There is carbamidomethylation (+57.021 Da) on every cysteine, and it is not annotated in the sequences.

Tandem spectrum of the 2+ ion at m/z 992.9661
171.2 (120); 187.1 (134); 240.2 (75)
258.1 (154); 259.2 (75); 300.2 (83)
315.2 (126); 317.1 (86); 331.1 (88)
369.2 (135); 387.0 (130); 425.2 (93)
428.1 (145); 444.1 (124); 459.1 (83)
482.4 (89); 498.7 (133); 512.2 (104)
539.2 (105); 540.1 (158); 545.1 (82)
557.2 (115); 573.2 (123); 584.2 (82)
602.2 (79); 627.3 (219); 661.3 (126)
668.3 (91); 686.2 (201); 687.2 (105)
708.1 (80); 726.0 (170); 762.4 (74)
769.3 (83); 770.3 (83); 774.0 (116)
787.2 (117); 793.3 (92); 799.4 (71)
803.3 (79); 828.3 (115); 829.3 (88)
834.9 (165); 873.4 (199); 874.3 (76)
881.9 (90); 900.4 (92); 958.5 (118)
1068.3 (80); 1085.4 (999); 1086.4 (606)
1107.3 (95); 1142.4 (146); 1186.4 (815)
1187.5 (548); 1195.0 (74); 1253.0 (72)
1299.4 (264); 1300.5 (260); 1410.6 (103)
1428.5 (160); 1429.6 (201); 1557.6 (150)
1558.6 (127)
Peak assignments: 300.2 b3; 425.2 y3; 428.1 b4; 539.2 b5-H2O; 540.1 y4 or b5-NH3; 557.2 b5; 627.3 y5; 668.3 b6-H2O; 686.2 b6; 687.2 b6 13C; 708.1 y6-H2O; 799.4 b7; 873.4 y7; 874.3 y7 13C; 900.4 b8; 1068.3 y9-NH3; 1085.4 y9; 1086.4 y9 13C; 1186.4 y10; 1187.5 y10 13C; 1299.4 y11; 1300.5 y11 13C; 1428.5 y12; 1557.6 y13; 1558.6 y13 13C
Best match: IGEQEEITPDFVSDMFK (almost certain, 99%)
Molecular formula: C88H133N19O31S | Monoisotopic mass: 1983.9136 Da | Intensity explained: 58% | Cleavages seen: 9 of 16 | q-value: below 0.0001 | Protein match: Glutamate--tRNA ligase (gltX, D6GU14) | Protein positions: 422-438 | Organism: Filifactor alocis | Precursor neutral mass: 1983.918 Da | Stretches of unproven order: I1-E3, P9-D10, F11-V12, S13-D14, M15-K17

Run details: Source species: Filifactor alocis. The sample: material: cells; medium: fastidious anaerobe agar; time: 3 days; extract: tryptic digest (PreOmics iST). The protease used was trypsin. Spectra from Orbitrap Fusion, fragmentation method HCD. Expect fragment mass errors of up to 0.5 m/z.